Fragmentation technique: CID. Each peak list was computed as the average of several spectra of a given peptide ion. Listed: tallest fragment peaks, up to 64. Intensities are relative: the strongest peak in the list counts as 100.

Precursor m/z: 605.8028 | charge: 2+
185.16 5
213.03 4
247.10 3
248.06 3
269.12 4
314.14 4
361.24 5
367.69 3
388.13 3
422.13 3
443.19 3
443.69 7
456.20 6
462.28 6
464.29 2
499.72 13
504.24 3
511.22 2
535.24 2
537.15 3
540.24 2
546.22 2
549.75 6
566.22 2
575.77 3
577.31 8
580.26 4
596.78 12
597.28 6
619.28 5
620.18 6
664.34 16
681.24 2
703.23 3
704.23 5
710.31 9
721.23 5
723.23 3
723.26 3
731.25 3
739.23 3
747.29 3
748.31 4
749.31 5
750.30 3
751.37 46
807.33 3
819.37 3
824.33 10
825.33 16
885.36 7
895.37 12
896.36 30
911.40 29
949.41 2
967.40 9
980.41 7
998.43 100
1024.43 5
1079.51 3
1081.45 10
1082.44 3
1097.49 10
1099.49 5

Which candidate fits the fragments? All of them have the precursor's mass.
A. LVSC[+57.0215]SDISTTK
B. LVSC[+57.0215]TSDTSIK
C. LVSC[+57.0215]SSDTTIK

C, peptide LVSC[+57.0215]SSDTTIK.

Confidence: 99%
Fragment matches:
y3+	361.24
y4+	462.28
y5+	577.31
y6+	664.34
y7+	751.37
y8+	911.40
y8++	456.20
y9+	998.43
y9++	499.72
y10+	1097.49
b7+	749.31
y9-H2O+	980.41
y10-H2O++	540.24
a2+	185.16
precursor-H2O++	596.78
precursor-NH3++	597.28
int(SC[+57.0215]SS)	422.13
b7+ isotope	750.30